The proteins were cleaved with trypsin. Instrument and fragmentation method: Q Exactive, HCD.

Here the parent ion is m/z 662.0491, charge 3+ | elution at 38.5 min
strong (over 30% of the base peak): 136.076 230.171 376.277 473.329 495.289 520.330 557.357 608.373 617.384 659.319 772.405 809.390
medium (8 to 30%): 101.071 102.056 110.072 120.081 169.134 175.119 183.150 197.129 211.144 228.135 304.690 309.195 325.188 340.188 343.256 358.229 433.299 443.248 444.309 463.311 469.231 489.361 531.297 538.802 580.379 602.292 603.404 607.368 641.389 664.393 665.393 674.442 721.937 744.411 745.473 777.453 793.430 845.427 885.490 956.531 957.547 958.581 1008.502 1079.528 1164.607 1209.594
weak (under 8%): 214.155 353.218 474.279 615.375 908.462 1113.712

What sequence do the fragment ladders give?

A neutral mass of 1983.125 Da follows from the precursor at m/z 662.0491 with charge 3+.

Reading from the C-terminal end, the y series starts at water plus a proton (19.018):
y1 376.277: +357.259 = K(+229.16)
y2 489.361: +113.084 = L/I
y3 603.404: +114.043 = N
y4 674.442: +71.038 = A
y5 745.473: +71.031 = A
Mass difference, last y ion to MH+: 1238.66 = residues not identified by this step

Beginning at a proton (1.007), read the b ions from the N-terminus:
b1 358.229: +357.222 = Q with the terminal +229.16
b2 495.289: +137.060 = H
b3 608.373: +113.084 = L/I

The complement of y 745.473 lies 631.29 from b 608.373: residues not identified by this step

These singly charged ions give only part of the sequence: (tmt)-QHL(631.29 Da)AANLK(tmt). Mass does not tell L from I, so L stands for either.

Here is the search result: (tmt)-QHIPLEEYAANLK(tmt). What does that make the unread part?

631.29 = PLEEY (calculated 631.285)
The whole peptide comes to 1983.120 Da, against 1983.125 measured.

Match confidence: 99%
Peak identities:
* 101.071 = Imm-Q
* 102.056 = Imm-E
* 110.072 = Imm-H
* 136.076 = Imm-Y
* 230.171 = tag ion
* 304.690 = b3++
* 340.188 = int PLE
* 353.218 = b4++
* 358.229 = b1
* 376.277 = y1
* 469.231 = int PLEE
* 474.279 = b6++
* 489.361 = y2
* 495.289 = b2
* 538.802 = b7++
* 580.379 = a3
* 603.404 = y3
* 608.373 = b3
* 674.442 = y4
* 745.473 = y5
Looks chimeric with: (tmt)-TAEYDVAYGESHLFR (3+), giving y1 175.119, b3 531.297, b5 809.390, y7 845.427, b6 908.462, y9 1079.528